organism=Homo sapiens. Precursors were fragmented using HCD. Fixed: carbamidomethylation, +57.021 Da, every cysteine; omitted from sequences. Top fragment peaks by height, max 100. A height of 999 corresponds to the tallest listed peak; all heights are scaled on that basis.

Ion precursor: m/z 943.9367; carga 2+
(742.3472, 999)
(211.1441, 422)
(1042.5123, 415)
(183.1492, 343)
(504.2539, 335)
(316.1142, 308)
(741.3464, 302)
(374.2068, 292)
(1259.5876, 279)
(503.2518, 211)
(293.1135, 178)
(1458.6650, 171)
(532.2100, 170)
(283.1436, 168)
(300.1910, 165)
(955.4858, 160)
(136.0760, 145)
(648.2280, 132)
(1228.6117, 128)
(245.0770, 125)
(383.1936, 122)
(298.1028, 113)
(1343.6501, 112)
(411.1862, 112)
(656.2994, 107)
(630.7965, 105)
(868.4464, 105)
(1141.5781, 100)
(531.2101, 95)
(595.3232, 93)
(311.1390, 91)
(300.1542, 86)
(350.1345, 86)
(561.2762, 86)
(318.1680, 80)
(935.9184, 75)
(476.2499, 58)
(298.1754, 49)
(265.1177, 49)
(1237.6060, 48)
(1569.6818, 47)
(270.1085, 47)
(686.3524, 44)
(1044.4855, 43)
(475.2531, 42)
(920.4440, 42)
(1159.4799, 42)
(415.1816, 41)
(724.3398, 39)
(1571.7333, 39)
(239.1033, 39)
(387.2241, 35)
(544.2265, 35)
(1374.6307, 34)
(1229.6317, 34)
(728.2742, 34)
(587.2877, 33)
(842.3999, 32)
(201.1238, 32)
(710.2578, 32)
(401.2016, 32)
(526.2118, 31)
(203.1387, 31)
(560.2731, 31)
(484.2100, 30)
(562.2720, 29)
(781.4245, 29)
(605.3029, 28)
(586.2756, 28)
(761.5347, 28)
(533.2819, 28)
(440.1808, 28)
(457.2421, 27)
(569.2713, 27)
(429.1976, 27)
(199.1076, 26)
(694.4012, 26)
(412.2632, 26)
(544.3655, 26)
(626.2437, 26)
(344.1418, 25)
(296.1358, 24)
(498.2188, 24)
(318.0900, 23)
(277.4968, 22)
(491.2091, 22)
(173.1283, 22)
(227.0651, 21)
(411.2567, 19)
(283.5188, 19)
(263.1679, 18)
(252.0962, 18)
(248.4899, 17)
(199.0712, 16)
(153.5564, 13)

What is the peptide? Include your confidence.
EDALDDSVSSSSVHASPLA
Match probability: 0.99

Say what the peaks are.
203.14 [y2]; 227.07 [b2-18]; 245.08 [b2]; 296.14 [int. HAS]; 298.10 [b3-18]; 298.18 [int. SPL]; 300.15 [int. DAL]; 300.19 [y3]; 316.11 [b3]; 387.22 [y4]; 401.20 [a4]; 411.19 [b4-18]; 415.18 [int. DALD]; 429.20 [b4]; 526.21 [b5-18]; 544.23 [b5]; 595.32 [y6]; 694.40 [y7]; 728.27 [b7-18]; 781.42 [y8]; 868.45 [y9]; 955.49 [y10]; 1042.51 [y11]; 1141.58 [y12]; 1228.61 [y13]; 1343.65 [y14]; 1458.67 [y15]; 1569.68 [b16-18]; 1571.73 [y16]

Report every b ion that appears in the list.
b2, b3, b4 and b5.